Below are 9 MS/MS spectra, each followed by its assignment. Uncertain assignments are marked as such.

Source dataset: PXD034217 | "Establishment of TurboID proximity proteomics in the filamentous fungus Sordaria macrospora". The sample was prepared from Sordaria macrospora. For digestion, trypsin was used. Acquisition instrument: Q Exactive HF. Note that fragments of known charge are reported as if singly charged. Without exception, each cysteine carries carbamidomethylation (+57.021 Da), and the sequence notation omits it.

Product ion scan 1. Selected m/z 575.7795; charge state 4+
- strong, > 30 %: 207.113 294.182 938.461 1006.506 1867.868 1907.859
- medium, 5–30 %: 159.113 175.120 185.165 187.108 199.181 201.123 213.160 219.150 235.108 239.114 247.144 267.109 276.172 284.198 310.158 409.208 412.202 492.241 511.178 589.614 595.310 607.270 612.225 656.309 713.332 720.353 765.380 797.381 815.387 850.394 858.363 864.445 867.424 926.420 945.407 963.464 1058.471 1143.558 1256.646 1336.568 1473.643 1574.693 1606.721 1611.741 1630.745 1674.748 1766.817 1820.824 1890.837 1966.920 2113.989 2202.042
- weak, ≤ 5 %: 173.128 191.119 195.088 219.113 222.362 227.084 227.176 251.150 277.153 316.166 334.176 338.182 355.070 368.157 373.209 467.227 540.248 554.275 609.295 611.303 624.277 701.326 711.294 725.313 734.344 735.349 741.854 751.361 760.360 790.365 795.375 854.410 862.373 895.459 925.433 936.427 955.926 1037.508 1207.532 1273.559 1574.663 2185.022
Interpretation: VSFVTHEEDLHGK[Biotin]SVDFK
P(correct): 0.90
Fragment ions:
| m/z | ion |
|---|---|
| 294.182 | y2 |
| 409.208 | y3 |
| 595.310 | y5 |
| 1006.506 | y7 |
| 1143.558 | y8 |
| 1256.646 | y9 |
| 815.387 | y12^2 |
| 1766.817 | y13 |
| 589.614 | y13^3 |
| 1867.868 | y14 |
| 1966.920 | y15 |
| 656.309 | y15^3 |
| 2113.989 | y16 |
| 734.344 | y17^3 |
| 187.108 | b2 |
| 334.176 | b3 |
| 276.172 | y2-H2O |
| 277.153 | y2-NH3 |
| 741.854 | y11-H2O^2 |
| 1611.741 | y12-H2O |
| 925.433 | y14-H2O^2 |
| 316.166 | b3-H2O |
| 159.113 | a2 |
| 338.182 | int(VTH) |
| 368.157 | int(THE) |
| 467.227 | int(VTHE) |
| 511.178 | int(HEED) |

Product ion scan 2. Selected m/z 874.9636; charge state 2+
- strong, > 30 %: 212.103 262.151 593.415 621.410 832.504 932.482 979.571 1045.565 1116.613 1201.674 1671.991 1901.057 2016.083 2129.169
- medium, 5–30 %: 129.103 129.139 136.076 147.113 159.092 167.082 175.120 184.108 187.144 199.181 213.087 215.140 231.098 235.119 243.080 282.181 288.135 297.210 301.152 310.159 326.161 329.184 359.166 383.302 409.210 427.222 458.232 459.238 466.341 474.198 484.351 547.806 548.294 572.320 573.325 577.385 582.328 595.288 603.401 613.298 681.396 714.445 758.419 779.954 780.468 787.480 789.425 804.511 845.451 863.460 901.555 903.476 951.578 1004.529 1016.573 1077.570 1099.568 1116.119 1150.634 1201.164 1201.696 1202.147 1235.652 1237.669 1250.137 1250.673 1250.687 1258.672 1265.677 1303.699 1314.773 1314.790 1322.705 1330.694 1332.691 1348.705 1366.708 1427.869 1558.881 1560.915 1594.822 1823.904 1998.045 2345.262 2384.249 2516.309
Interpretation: ETITWLTNGIETLEK with an M+1 precursor
P(correct): 0.70
Fragment ions:
| m/z | ion |
|---|---|
| 147.113 | y1 |
| 789.425 | y7 |
| 903.476 | y8 |
| 1004.529 | y9 |
| 1303.699 | y11 |
| 231.098 | b2 |
| 845.451 | b7 |
| 129.103 | y1-H2O |
| 213.087 | b2-H2O |
| 427.222 | b4-H2O |
| 613.298 | b5-H2O |
| 159.092 | immonium W |

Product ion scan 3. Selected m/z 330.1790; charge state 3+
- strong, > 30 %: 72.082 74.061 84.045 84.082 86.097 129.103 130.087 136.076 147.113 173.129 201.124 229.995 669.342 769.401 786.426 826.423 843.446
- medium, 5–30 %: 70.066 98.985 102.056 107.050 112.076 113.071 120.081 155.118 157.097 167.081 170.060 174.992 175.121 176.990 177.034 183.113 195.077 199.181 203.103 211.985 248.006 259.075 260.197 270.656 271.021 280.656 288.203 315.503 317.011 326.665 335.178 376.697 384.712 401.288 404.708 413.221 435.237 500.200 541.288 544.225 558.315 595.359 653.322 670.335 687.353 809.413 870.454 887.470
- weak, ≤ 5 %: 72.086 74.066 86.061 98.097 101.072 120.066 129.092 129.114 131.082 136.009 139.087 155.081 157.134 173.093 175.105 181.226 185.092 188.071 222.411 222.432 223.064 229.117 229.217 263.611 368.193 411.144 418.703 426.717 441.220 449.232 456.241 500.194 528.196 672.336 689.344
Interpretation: TTVIELFK, carrying a potassium ion in place of a proton (+37.956 Da) at an undetermined site
P(correct): 0.75
Fragment ions:
| m/z | ion |
|---|---|
| 147.113 | y1 |
| 74.061 | y1^2 |
| 687.353 | y5 |
| 786.426 | y6 |
| 887.470 | y7 |
| 203.103 | b2 |
| 129.103 | y1-H2O |
| 130.087 | y1-NH3 |
| 669.342 | y5-H2O |
| 670.335 | y5-NH3 |
| 335.178 | y5-H2O^2 |
| 769.401 | y6-NH3 |
| 384.712 | y6-H2O^2 |
| 870.454 | y7-NH3 |
| 435.237 | y7-H2O^2 |
| 185.092 | b2-H2O |
| 175.105 | a2 |
| 72.082 | immonium V |
| 84.082 | immonium K-NH3 |
| 86.097 | immonium L/I |
| 120.081 | immonium F |

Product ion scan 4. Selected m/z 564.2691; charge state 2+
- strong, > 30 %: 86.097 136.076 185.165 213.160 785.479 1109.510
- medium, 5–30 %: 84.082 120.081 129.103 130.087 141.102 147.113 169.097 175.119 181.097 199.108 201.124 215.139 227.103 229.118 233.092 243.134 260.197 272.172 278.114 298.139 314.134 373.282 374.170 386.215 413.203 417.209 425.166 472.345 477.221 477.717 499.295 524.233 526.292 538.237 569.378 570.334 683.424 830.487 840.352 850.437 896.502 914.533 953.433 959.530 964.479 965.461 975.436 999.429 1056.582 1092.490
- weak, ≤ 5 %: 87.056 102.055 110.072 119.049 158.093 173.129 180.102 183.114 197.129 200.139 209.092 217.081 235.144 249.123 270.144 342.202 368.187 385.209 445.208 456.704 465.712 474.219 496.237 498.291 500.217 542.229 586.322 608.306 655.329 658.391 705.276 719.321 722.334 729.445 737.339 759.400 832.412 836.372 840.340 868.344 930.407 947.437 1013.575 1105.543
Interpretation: YNLEYYLK plus a sodium ion in place of a proton (+21.982 Da), site not determined
P(correct): 0.90
Fragment ions:
| m/z | ion |
|---|---|
| 147.113 | y1 |
| 260.197 | y2 |
| 586.322 | y4 |
| 737.339 | y5 |
| 850.437 | y6 |
| 964.479 | y7 |
| 278.114 | b2 |
| 542.229 | b4 |
| 705.276 | b5 |
| 868.344 | b6 |
| 129.103 | y1-H2O |
| 130.087 | y1-NH3 |
| 832.412 | y6-H2O |
| 417.209 | y6-NH3^2 |
| 947.437 | y7-NH3 |
| 474.219 | y7-NH3^2 |
| 374.170 | b3-NH3 |
| 840.352 | a6 |
| 84.082 | immonium K-NH3 |
| 86.097 | immonium L/I |
| 87.056 | immonium N |
| 136.076 | immonium Y |

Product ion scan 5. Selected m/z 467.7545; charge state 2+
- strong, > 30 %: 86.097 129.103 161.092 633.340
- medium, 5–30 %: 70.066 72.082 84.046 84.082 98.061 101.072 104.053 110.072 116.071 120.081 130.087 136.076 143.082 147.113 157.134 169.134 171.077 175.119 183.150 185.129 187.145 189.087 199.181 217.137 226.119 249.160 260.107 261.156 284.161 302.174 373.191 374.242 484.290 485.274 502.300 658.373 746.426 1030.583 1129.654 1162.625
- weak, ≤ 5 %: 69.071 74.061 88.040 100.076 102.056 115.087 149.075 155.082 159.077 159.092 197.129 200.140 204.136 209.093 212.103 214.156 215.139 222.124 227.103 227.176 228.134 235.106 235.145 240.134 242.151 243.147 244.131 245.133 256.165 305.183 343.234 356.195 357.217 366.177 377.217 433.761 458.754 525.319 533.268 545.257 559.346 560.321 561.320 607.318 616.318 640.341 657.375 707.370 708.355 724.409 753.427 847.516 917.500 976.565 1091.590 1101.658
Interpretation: STIMQLNK
P(correct): 0.99
Fragment ions:
| m/z | ion |
|---|---|
| 147.113 | y1 |
| 261.156 | y2 |
| 374.242 | y3 |
| 502.300 | y4 |
| 633.340 | y5 |
| 746.426 | y6 |
| 189.087 | b2 |
| 302.174 | b3 |
| 129.103 | y1-H2O |
| 130.087 | y1-NH3 |
| 243.147 | y2-H2O |
| 244.131 | y2-NH3 |
| 357.217 | y3-NH3 |
| 484.290 | y4-H2O |
| 485.274 | y4-NH3 |
| 616.318 | y5-NH3 |
| 171.077 | b2-H2O |
| 284.161 | b3-H2O |
| 161.092 | a2 |
| 458.754 | parent-H2O^2 |
| 187.145 | int(TI-CO) |
| 197.129 | int(TI-H2O) |
| 200.140 | int(LN-CO) |
| 214.156 | int(QL-CO) |
| 215.139 | int(TI) |
| 217.137 | int(IM-CO) |
| 228.134 | int(LN) |
| 242.151 | int(QL) |
| 245.133 | int(IM) |
| 260.107 | int(MQ) |
| 356.195 | int(QLN) |
| 373.191 | int(IMQ) |
| 74.061 | immonium T |
| 84.046 | immonium Q-NH3 |
| 84.082 | immonium K-NH3 |
| 86.097 | immonium L/I |
| 101.072 | immonium Q |
| 104.053 | immonium M |

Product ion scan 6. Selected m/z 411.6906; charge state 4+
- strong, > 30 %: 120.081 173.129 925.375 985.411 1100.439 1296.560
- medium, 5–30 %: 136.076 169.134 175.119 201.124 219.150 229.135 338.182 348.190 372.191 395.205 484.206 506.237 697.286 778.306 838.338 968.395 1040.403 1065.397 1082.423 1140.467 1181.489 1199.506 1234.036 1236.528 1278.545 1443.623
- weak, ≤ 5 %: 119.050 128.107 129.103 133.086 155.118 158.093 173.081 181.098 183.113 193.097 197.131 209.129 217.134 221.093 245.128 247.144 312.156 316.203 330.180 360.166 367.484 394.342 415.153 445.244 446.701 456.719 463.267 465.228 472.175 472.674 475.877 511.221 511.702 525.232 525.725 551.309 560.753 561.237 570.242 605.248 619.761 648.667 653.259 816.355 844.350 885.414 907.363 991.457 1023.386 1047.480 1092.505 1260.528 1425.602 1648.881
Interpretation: TVFPVDFIYEGYR plus a calcium ion in place of two protons (+37.947 Da), site not determined
P(correct): 0.90
Fragment ions:
| m/z | ion |
|---|---|
| 175.119 | y1 |
| 338.182 | y2 |
| 395.205 | y3 |
| 838.338 | y6 |
| 985.411 | y7 |
| 1100.439 | y8 |
| 1199.506 | y9 |
| 1296.560 | y10 |
| 1443.623 | y11 |
| 201.124 | b2 |
| 348.190 | b3 |
| 445.244 | b4 |
| 158.093 | y1-NH3 |
| 484.206 | y7-H2O^2 |
| 1082.423 | y8-H2O |
| 1181.489 | y9-H2O |
| 1278.545 | y10-H2O |
| 183.113 | b2-H2O |
| 330.180 | b3-H2O |
| 173.129 | a2 |
| 169.134 | int(PV-CO) |
| 193.097 | int(GY-CO) |
| 197.131 | int(PV) |
| 217.134 | int(FP-CO) |
| 219.150 | int(VF-CO) |
| 221.093 | int(GY) |
| 245.128 | int(FP) |
| 247.144 | int(VF) |
| 312.156 | int(PVD) |
| 120.081 | immonium F |
| 136.076 | immonium Y |

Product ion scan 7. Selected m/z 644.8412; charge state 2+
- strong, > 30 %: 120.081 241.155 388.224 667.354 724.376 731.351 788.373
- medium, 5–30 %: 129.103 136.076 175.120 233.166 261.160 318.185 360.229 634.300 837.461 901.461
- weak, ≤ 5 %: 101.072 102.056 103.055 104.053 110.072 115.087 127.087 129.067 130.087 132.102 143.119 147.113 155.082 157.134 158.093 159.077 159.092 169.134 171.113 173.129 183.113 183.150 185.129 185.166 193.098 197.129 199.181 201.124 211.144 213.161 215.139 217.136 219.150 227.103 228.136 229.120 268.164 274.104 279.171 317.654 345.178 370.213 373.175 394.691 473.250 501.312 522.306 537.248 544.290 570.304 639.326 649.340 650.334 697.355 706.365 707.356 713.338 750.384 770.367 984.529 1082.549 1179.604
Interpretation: [Formyl]-IVFIGPPGSAM[Oxidation]R
P(correct): 0.85
Fragment ions:
| m/z | ion |
|---|---|
| 175.120 | y1 |
| 537.248 | y5 |
| 634.300 | y6 |
| 317.654 | y6^2 |
| 731.351 | y7 |
| 788.373 | y8 |
| 394.691 | y8^2 |
| 901.461 | y9 |
| 241.155 | b2 |
| 388.224 | b3 |
| 501.312 | b4 |
| 158.093 | y1-NH3 |
| 473.250 | y5-CH4SO |
| 570.304 | y6-CH4SO |
| 667.354 | y7-CH4SO |
| 713.338 | y7-H2O |
| 724.376 | y8-CH4SO |
| 770.367 | y8-H2O |
| 837.461 | y9-CH4SO |
| 984.529 | y10-CH4SO |
| 370.213 | b3-H2O |
| 213.161 | a2 |
| 360.229 | a3 |
| 127.087 | int(GP-CO) |
| 143.119 | int(IG-CO) |
| 155.082 | int(GP) |
| 159.077 | int(SA) |
| 171.113 | int(IG) |
| 233.166 | int(FI-CO) |
| 261.160 | int(FI) |
| 318.185 | int(FIG) |
| 104.053 | immonium M |
| 120.081 | immonium F |

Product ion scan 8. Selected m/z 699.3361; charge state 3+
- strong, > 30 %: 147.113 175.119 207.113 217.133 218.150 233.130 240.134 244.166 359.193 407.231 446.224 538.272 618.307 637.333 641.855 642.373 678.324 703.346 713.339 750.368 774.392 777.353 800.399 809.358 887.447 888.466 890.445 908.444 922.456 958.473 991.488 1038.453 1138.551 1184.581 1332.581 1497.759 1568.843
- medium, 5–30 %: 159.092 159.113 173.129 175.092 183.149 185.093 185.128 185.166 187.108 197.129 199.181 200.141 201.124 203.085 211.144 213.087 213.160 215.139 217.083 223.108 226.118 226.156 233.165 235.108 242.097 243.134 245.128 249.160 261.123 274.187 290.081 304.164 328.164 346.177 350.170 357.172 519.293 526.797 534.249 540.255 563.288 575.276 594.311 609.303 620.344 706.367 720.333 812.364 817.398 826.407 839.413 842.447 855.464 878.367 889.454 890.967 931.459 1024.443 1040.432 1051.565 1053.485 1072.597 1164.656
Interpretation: VHFTNNISEMSEFISPDK with an M+1 precursor
P(correct): 0.90
Fragment ions:
| m/z | ion |
|---|---|
| 147.113 | y1 |
| 359.193 | y3 |
| 446.224 | y4 |
| 706.367 | y6 |
| 922.456 | y8 |
| 1053.485 | y9 |
| 713.339 | b6 |
| 357.172 | b6^2 |
| 817.398 | y7-H2O |

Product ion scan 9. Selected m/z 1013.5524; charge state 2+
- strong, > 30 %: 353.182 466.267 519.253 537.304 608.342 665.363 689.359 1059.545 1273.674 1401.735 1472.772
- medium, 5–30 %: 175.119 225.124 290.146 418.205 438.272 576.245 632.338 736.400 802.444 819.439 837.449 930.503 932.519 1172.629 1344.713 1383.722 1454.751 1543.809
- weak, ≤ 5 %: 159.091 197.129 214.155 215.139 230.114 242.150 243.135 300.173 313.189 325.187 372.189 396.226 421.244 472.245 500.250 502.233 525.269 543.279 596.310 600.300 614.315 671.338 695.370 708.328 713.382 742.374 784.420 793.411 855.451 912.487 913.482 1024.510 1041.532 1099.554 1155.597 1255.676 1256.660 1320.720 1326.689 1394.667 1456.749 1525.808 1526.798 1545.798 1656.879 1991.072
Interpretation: QIQIAAGATLEQLGLTQDR
P(correct): 0.99
Fragment ions:
| m/z | ion |
|---|---|
| 175.119 | y1 |
| 290.146 | y2 |
| 418.205 | y3 |
| 519.253 | y4 |
| 632.338 | y5 |
| 689.359 | y6 |
| 802.444 | y7 |
| 930.503 | y8 |
| 1059.545 | y9 |
| 1172.629 | y10 |
| 1273.674 | y11 |
| 1344.713 | y12 |
| 1401.735 | y13 |
| 1472.772 | y14 |
| 1543.809 | y15 |
| 242.150 | b2 |
| 912.487 | y8-H2O |
| 913.482 | y8-NH3 |
| 1041.532 | y9-H2O |
| 1155.597 | y10-NH3 |
| 1255.676 | y11-H2O |
| 1256.660 | y11-NH3 |
| 1383.722 | y13-H2O |
| 1454.751 | y14-H2O |
| 1525.808 | y15-H2O |
| 225.124 | b2-NH3 |
| 353.182 | b3-NH3 |
| 466.267 | b4-NH3 |
| 537.304 | b5-NH3 |
| 608.342 | b6-NH3 |
| 665.363 | b7-NH3 |
| 736.400 | b8-NH3 |
| 837.449 | b9-NH3 |
| 1320.720 | b13-NH3 |
| 214.155 | a2 |
| 197.129 | int(TL-H2O) |
| 215.139 | int(TL) |
| 230.114 | int(TQ) |
| 243.135 | int(LE) |
| 313.189 | int(QIA) |